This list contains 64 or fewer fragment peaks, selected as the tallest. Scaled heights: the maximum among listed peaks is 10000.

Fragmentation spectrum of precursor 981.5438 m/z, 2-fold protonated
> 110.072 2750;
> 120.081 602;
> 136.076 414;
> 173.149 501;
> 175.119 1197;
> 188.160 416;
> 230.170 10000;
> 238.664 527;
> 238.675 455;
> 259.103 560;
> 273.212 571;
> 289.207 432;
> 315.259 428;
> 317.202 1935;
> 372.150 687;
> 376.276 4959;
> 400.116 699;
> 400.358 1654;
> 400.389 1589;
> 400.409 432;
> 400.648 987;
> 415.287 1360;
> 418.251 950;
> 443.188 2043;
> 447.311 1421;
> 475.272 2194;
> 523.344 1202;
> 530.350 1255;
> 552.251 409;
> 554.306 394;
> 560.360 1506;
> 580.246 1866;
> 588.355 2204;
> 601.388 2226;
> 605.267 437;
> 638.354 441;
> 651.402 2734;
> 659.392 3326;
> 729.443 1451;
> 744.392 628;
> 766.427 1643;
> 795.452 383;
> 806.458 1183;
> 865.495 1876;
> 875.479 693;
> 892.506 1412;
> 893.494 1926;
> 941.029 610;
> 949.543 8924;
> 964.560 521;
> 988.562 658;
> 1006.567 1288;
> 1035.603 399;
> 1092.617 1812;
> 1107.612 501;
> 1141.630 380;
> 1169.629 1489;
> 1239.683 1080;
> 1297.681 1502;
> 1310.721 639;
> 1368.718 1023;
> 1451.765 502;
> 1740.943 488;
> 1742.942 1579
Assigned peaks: 120.081 = immonium F, 136.076 = immonium Y, 230.170 = intact tag, 289.207 = a1, 317.202 = b1, 376.276 = y1, 418.251 = b2, 447.311 = y2, 475.272 = b3, 530.350 = y3-CH4SO, 560.360 = a4, 588.355 = b4, 601.388 = y4-CH4SO, 659.392 = b5, 729.443 = y5-CH4SO, 806.458 = b6, 865.495 = a7, 875.479 = b7-H2O, 892.506 = y6-CH4SO, 893.494 = b7, 949.543 = prec-CH4SO++, 988.562 = b8-H2O, 1006.567 = b8, 1092.617 = y8-CH4SO, 1169.629 = b9, 1297.681 = b10, 1310.721 = y10-CH4SO, 1368.718 = b11, 1451.765 = b12-CH4SO
Peptide call: [TMT6plex]-STGLAFSLYQAM[Oxidation]AK[TMT6plex], probability 99%
Error: +1.7 ppm
Intensity explained: 65%
Bonds covered: 13 of 13
Protein match: Serpin H1 (Serpinh1, P29457)

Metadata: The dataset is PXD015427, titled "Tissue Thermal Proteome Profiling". Sample origin: Rattus norvegicus. Thermal proteome profiling is applied to tissues from animals dosed with the histone deacetylase inhibitor panobinostat, and to whole blood, to map proteome-wide thermal stability and organ-specific target and off-target engagement. Samples heated across a temperature range are multiplexed with TMT10 labels, so each run holds several temperature points. Peptides were produced with trypsin as the protease. Mass spectrometer: Q Exactive. Fragmentation method: HCD.